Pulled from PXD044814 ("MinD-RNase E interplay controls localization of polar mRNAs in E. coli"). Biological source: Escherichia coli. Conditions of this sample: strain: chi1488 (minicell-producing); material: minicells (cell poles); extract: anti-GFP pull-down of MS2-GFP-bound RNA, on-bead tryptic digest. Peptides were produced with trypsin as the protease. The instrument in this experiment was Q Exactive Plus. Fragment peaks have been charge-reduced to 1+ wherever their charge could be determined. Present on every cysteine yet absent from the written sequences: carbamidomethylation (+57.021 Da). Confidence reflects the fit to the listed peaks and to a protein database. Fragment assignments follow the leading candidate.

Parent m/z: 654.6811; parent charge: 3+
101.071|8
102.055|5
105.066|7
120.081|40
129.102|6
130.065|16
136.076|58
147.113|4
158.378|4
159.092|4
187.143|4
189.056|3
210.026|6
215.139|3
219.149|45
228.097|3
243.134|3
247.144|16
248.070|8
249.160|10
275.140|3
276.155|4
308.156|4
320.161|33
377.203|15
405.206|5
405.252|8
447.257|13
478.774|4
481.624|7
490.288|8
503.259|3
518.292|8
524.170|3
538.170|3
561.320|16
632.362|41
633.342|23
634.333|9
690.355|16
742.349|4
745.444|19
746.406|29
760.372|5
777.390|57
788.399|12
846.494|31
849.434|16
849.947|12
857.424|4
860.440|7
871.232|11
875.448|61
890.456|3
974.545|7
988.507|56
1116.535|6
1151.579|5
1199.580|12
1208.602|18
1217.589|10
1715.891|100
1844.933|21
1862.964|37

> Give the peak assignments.
147.113 (y1), 276.155 (y2), 377.203 (y3), 490.288 (y4), 561.320 (y5), 632.362 (y6), 745.444 (y7), 846.494 (y8), 974.545 (y9), 1715.891 (y16), 1862.964 (y17), 247.144 (b2), 788.399 (b7), 1116.535 (b10), 1217.589 (b11), 129.102 (y1-18), 478.774 (y9-18^2), 849.434 (y16-18^2), 849.947 (y16-17^2), 1844.933 (y17-18), 1199.580 (b11-18), 219.149 (a2), 187.143 (internal-TL-28), 215.139 (internal-TL), 101.071 (immonium Q), 102.055 (immonium E), 120.081 (immonium F)

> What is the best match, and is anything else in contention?
VFANRAEAEQTLAALTEK - 0.99

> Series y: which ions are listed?
y1, y2, y3, y4, y5, y6, y7, y8, y9, y16 and y17.

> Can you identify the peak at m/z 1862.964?
Assignment for m/z 1862.964: y17, i.e. the last 17 residues (FANRAEAEQTLAALTEK), charge 1+.

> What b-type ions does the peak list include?
b2, b7, b10 and b11.

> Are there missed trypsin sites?
Count: 1. Location: after R5.